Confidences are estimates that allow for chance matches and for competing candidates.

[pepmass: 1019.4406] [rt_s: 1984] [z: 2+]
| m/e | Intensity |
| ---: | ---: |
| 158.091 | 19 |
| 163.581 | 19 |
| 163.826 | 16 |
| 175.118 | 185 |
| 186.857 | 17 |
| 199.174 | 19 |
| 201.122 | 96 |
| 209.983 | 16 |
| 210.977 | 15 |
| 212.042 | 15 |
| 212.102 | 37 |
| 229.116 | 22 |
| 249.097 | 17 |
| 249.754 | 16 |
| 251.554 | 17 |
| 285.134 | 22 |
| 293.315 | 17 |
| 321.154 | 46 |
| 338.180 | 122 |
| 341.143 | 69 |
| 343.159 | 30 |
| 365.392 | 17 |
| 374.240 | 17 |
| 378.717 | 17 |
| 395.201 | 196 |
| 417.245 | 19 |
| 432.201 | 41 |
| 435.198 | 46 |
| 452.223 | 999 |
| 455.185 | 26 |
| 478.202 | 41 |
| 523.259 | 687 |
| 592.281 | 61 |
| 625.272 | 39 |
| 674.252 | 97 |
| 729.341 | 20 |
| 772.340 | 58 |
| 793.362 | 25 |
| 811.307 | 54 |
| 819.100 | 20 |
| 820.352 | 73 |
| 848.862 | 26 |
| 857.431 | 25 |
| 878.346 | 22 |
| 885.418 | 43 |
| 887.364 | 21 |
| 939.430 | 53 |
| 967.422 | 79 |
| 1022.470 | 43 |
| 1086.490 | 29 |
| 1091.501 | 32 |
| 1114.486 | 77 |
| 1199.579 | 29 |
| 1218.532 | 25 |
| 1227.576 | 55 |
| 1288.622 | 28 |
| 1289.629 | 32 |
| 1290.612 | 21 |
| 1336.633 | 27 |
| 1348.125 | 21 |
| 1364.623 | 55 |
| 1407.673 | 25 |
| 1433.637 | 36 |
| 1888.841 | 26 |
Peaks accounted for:
158.091,y1-NH3
175.118,y1
201.122,a2
212.102,internal NP
229.116,b2
285.134,internal HF
321.154,y2-NH3
338.180,y2
341.143,internal PNE
343.159,b3
395.201,y3
432.201,internal HFF
435.198,y4-NH3
452.223,y4
455.185,internal NPNE
478.202,internal PNEH
523.259,y5
625.272,internal PNEHF
674.252,y6
772.340,internal PNEHFF
811.307,y7
820.352,b7
939.430,a8
967.422,b8
1086.490,a9
1114.486,b9
1199.579,a10
1218.532,y10
1227.576,b10
1336.633,a11
1364.623,b11
Potential peptides:
1. DINPNEHFFLHC(triox)AGGYR | 0.90
PTMs: trioxidation on C12; Molecular formula: C89H124N26O28S; Precursor mass error: -6.5 ppm; Intensity explained: 81%; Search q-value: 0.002; Organism: Flavobacterium johnsoniae; Neutral mass: 2036.867 Da

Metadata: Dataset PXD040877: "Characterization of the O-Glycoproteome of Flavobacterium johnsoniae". Biological source: Flavobacterium johnsoniae UW101. Digestion of the proteins employed trypsin. Spectra were acquired on Orbitrap Fusion Lumos.